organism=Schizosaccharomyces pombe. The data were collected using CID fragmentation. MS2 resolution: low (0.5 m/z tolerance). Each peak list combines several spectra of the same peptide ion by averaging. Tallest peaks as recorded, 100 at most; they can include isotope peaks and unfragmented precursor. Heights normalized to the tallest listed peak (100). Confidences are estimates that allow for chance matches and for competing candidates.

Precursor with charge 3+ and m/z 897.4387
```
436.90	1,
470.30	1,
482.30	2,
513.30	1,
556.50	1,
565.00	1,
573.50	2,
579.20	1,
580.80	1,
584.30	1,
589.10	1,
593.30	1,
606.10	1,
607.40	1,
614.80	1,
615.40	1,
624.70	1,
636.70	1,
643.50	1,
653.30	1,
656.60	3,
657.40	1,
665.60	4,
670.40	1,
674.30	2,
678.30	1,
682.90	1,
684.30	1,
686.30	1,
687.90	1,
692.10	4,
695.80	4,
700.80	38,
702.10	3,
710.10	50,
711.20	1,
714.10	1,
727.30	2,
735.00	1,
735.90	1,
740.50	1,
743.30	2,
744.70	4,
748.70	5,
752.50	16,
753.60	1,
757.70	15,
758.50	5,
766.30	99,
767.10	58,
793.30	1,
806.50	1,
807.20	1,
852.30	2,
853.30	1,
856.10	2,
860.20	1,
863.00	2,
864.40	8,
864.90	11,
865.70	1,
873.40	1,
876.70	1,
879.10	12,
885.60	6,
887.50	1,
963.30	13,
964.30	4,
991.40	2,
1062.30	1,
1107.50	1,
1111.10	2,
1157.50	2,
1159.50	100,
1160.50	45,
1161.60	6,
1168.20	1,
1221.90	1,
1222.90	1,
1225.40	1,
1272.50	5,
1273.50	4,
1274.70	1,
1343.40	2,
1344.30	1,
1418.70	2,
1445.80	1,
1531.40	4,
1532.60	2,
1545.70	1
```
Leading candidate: NQNIAHDNHTTTAIPVPTASETETK
Posterior probability: 0.90
Runners-up: none
Elemental formula: C112H180N34O43; Calculated monoisotopic mass: 2689.2944 Da; Matched intensity: 67%; Bonds covered: 5 of 24; Protein match: Negative cofactor 2 complex subunit beta (ncb2, O14348); Position in protein: 135-159; Organism: Schizosaccharomyces pombe; Order not fixed by the main ion series: N1-I4, A5-T12, P15-V16, P17-K25
Matched peaks:
963.30: y9
482.30: y9(2+)
1159.50: y11
1111.10: y21(2+)
674.30: b12(2+)
710.10: b13(2+)
1531.40: b14
766.30: b14(2+)
864.90: b16(2+)
700.80: b13-H2O(2+)
879.10: a8
757.70: b14-NH3(2+) or b14-H2O(2+)
964.30: y9 isotope
1160.50: y11 isotope
1532.60: b14 isotope